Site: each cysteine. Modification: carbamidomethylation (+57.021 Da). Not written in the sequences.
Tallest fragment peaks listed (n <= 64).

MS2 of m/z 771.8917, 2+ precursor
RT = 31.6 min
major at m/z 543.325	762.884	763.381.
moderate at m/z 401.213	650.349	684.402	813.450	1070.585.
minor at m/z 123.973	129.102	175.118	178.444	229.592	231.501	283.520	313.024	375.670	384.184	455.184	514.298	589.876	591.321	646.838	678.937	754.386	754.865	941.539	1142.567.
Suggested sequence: QDTQEKEGILPER
ID confidence: almost certain
Chemical formula: C64H107N19O25
Monoisotopic mass: 1541.7686 Da
Error: +0.2 ppm
Cleavages seen: 8 of 12
Organism: Homo sapiens
Ion assignments: 175.118 [y1]; 401.213 [y3]; 514.298 [y4]; 684.402 [y6]; 813.450 [y7]; 941.539 [y8]; 1070.585 [y9]; 650.349 [y11++]; 1142.567 [b10]; 384.184 [y3-NH3]; 455.184 [b4-H2O]; 762.884 [parent-H2O++]; 763.381 [parent-NH3++]

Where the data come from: Species sampled: Homo sapiens. Digestion: trypsin. Note that fragmentation was by HCD.